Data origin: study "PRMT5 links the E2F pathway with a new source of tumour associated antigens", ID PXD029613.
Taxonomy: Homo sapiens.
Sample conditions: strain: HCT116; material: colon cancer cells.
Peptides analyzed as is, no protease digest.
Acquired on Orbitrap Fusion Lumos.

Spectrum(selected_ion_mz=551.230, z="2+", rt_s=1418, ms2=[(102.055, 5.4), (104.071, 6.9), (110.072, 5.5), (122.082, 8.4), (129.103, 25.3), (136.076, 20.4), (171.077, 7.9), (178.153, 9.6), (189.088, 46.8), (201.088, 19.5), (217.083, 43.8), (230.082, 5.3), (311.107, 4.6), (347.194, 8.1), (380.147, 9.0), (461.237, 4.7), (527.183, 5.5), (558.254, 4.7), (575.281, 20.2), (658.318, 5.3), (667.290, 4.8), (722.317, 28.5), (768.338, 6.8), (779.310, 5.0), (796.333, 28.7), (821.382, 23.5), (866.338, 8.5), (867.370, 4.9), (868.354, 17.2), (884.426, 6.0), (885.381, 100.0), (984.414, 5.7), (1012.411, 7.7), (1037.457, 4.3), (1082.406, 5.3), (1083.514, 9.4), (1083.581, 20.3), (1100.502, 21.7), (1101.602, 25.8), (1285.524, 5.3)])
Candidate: SEYM[Oxidation]NNKEA
Posterior probability: 0.99
Runners-up: n/a
PTMs: oxidation on M4 | Chemical formula: C44H68N12O19S | Monoisotopic mass: 1100.4444 Da | Intensity explained: 65% | Protein match: Protein Red (IK, Q13123) | Position in protein: 490-498 | Order not shown by the fragments: S1-E2, K7-E8
Explained peaks: 102.055 = imm. E; 136.076 = imm. Y; 189.088 = a2; 201.088 = y2-H2O; 217.083 = b2; 311.107 = int YM[Oxidation]; 347.194 = y3; 380.147 = b3; 461.237 = y4; 527.183 = b4; 558.254 = y5-NH3; 575.281 = y5; 658.318 = y6-CH4SO; 722.317 = y6; 821.382 = y7-CH4SO; 866.338 = b7-NH3; 867.370 = y7-H2O; 868.354 = y7-NH3; 885.381 = y7; 984.414 = a8; 1012.411 = b8